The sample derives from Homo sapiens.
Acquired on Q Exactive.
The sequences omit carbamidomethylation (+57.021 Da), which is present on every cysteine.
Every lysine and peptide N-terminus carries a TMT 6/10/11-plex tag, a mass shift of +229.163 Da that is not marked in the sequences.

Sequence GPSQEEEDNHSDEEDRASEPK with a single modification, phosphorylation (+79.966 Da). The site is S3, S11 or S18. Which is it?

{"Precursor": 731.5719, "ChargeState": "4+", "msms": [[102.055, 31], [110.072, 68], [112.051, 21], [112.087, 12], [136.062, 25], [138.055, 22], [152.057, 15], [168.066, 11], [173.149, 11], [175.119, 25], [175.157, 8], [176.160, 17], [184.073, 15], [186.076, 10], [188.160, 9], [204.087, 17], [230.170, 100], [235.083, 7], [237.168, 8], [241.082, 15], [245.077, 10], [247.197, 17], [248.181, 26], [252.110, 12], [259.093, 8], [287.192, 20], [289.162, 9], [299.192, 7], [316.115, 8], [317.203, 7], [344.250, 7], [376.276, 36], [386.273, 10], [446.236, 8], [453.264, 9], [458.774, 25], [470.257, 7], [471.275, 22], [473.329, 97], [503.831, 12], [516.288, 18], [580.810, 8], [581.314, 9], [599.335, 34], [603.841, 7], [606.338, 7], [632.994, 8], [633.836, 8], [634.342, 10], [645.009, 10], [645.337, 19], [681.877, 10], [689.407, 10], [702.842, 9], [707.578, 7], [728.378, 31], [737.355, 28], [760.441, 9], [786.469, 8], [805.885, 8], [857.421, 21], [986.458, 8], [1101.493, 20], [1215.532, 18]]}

Answer: S11 (GPSQEEEDNHS(+79.97)DEEDRASEPK). Agreement with y6++ at 458.774, y7++ at 516.288 and y4+ at 689.407 is found for S11 but not for S18. Fits S11, not S3: b3+ at 471.275, b4+ at 599.335 and b5+ at 728.378.

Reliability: 0.99
Peak assignments: 102.055 = imm(E), 110.072 = imm(H), 112.087 = imm(R-NH3), 230.170 = intact tag, 237.168 = y2++, 241.082 = int(EE-H2O), 245.077 = int(ED), 252.110 = int(NH), 259.093 = int(EE), 287.192 = b1+, 376.276 = y1+, 453.264 = b3-H2O+, 458.774 = y6++, 471.275 = b3+, 473.329 = y2+, 516.288 = y7++, 580.810 = y8++, 581.314 = y8++ M+1, 599.335 = b4+, 689.407 = y4+, 702.842 = y10++, 728.378 = b5+, 737.355 = y11-H3PO4++, 760.441 = y5+, 805.885 = y12-H3PO4++, 857.421 = b6+, 986.458 = b7+, 1101.493 = b8+, 1215.532 = b9+